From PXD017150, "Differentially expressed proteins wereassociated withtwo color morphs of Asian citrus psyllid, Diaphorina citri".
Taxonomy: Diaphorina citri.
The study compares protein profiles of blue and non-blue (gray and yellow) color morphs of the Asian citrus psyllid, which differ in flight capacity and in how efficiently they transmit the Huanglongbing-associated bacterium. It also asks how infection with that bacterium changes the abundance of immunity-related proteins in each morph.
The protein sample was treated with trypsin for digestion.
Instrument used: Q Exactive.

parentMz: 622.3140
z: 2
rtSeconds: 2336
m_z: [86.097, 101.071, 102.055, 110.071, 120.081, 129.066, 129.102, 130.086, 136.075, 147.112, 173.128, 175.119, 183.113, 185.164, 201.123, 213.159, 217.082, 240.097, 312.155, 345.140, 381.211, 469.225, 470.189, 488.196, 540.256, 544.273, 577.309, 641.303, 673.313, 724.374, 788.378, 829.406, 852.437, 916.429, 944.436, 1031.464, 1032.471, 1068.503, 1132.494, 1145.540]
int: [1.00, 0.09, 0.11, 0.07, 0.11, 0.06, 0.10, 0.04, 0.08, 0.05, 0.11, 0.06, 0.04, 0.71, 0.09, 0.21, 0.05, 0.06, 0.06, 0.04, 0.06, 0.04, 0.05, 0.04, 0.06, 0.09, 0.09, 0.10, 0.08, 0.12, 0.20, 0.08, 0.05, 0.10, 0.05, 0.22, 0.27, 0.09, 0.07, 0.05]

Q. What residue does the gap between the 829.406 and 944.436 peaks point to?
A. Observed 115.030, residue mass 115.027, matched to aspartate (D).

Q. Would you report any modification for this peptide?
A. No, none.

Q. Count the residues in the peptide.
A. Length: 11 residues.

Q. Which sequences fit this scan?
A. VLSDGVEYSFK - almost certain, 99%

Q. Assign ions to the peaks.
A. 86.097 (imm(L/I)); 102.055 (imm(E)); 120.081 (imm(F)); 129.102 (y1-18); 130.086 (y1-17); 136.075 (imm(Y)); 147.112 (y1); 173.128 (int. LS-28); 183.113 (int. LS-18); 185.164 (a2); 201.123 (int. LS); 213.159 (b2); 381.211 (y3); 544.273 (y4); 673.313 (y5); 829.406 (y7); 944.436 (y8); 1031.464 (y9); 1032.471 (y9 iso1)